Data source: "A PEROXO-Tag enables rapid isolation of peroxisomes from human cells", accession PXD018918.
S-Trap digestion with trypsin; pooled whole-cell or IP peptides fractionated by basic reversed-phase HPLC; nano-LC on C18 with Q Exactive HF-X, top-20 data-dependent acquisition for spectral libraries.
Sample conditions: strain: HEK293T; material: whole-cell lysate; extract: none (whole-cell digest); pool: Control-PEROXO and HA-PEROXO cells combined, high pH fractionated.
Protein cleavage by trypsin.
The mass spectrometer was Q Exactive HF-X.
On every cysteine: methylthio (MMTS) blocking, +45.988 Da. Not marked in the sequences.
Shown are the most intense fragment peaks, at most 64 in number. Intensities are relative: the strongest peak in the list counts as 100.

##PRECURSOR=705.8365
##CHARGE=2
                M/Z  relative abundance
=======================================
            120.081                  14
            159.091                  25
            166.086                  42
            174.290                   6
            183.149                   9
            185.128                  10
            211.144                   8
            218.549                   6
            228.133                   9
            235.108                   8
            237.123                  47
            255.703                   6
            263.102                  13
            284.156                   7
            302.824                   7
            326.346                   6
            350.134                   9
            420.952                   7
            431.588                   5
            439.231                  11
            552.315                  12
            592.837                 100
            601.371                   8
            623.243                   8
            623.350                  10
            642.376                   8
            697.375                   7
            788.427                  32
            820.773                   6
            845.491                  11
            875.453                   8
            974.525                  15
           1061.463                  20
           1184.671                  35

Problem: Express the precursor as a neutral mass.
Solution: 1409.658 Da, where the mass equals 2 times (m/z − 1.00728).

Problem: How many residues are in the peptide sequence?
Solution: Its length is 13 residues.

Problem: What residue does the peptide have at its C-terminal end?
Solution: Phenylalanine, i.e. F.

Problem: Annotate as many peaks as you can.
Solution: y1+ +F at 166.086, y2+ +A at 237.123, y8+ at 788.427, y9+ +S at 875.453, b2+ +DF at 263.102, b3+ +S at 350.134, b5+ +WS at 623.243, b10+ at 1061.463, a2+ at 235.108, int IA at 185.128, int NI at 228.133, int PGGNI at 439.231, int PGGNII at 552.315, imm(F) at 120.081, imm(W) at 159.091

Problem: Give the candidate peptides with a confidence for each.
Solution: DFSWSPGGNIIAF (almost certain)

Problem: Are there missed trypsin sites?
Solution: Missed sites: 0.